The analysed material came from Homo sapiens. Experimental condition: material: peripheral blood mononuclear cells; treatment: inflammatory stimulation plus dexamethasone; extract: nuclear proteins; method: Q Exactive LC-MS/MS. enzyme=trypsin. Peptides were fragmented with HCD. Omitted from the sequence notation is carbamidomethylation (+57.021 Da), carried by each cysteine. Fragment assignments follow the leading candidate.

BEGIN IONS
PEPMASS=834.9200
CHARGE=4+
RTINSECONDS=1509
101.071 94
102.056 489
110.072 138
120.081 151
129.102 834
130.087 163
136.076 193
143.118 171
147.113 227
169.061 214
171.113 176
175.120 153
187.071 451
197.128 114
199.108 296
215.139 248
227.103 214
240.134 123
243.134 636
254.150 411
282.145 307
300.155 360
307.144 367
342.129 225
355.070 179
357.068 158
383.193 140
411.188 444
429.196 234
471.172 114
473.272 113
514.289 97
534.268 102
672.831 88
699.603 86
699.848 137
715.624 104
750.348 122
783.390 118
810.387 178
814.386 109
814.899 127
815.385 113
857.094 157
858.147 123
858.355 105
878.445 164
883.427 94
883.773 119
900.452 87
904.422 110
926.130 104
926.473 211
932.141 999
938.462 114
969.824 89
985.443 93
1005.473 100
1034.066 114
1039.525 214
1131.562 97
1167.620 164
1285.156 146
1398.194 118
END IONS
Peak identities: 147.113 -> y1 +K, 307.144 -> y2 +C, 534.268 -> y4 +NL, 810.387 -> y6 +FE, 1039.525 -> y8 +TK, 1167.620 -> y9 +K, 1034.066 -> y16^2, 1285.156 -> y20^2, 857.094 -> y20^3, 1398.194 -> y22^2 +PE, 187.071 -> b2 +EG, 300.155 -> b3 +L, 429.196 -> b4 +E, 129.102 -> y1-H2O, 130.087 -> y1-NH3, 169.061 -> b2-H2O, 282.145 -> b3-H2O, 411.188 -> b4-H2O, 883.427 -> b15-H2O^2, 102.056 -> a1, 342.129 -> int(PED), 471.172 -> int(PEDE), 120.081 -> imm(F)
Best match: EGLELPEDEEEKKKQ[+0.9840]EEKKTKFENLCK (prob. 98%)
Mods: deamidation on Q15; Chemical formula: C143H234N36O53S; Measured neutral mass: 3335.651 Da; Order not shown by the fragments: E1-G2, P6-E7, D8-E11, K12-K18, T20-K21, F22-E23, N24-L25